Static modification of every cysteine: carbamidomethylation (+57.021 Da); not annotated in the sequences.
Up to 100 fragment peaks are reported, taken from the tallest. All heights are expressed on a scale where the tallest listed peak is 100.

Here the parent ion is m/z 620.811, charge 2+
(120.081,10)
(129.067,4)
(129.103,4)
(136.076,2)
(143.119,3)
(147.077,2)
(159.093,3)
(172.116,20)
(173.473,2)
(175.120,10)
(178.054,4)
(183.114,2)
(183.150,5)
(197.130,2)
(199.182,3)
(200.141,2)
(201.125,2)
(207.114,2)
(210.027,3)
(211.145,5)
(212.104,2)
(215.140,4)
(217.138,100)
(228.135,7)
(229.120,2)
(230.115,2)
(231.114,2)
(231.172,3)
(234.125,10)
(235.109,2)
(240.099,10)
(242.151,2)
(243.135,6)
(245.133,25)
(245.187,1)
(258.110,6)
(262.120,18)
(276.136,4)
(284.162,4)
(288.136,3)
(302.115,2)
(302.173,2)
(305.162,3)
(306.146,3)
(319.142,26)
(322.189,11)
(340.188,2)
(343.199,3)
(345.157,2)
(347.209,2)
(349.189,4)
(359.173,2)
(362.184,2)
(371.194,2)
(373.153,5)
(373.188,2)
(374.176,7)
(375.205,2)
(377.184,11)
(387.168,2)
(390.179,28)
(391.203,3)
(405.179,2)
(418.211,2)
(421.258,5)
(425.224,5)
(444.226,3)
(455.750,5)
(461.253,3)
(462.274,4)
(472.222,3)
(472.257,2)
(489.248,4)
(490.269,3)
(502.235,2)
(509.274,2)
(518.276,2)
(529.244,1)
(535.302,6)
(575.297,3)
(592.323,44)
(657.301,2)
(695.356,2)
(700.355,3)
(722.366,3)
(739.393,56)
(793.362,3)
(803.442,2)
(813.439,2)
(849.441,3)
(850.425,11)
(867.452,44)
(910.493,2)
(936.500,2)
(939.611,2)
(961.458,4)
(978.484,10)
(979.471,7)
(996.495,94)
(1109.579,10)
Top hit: MIEQFGNVFR
Confidence: very high
Lower-ranked matches: none found
Modified residues: none; Matched intensity: 67%; Bonds covered: 9 of 9; Source protein: Protein translocase subunit SecY (secY, Q1Q157); Position in protein: 1-10; Precursor neutral mass: 1239.607 Da
Fragment annotation:
120.081  F immonium
175.120  y(1)
215.140  internal-IE-CO
217.138  a(2)
230.115  internal-EQ-CO
240.099  internal-EQ-H2O
243.135  internal-IE
245.133  b(2)
258.110  internal-EQ
276.136  internal-QF
305.162  y(2)-NH3
319.142  internal-FGN
322.189  y(2)
371.194  internal-IEQ
374.176  b(3)
387.168  internal-EQF-H2O
405.179  internal-EQF
418.211  internal-FGNV
421.258  y(3)
502.235  b(4)
518.276  y(4)-NH3
535.302  y(4)
575.297  y(5)-NH3
592.323  y(5)
722.366  y(6)-NH3
739.393  y(6)
850.425  y(7)-NH3
867.452  y(7)
978.484  y(8)-H2O
979.471  y(8)-NH3
996.495  y(8)
1109.579  y(9)

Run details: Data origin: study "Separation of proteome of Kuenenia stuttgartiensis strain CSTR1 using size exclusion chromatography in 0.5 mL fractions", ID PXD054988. The sample was obtained from Candidatus Kuenenia stuttgartensis. Sample conditions: run type: fraction series; strain: CSTR1; material: cell extract; extract: size exclusion fraction F3 (0.5 mL); fraction: F3. Peptides were generated by digestion with trypsin. Spectra were acquired by HCD fragmentation; the instrument was Orbitrap Fusion.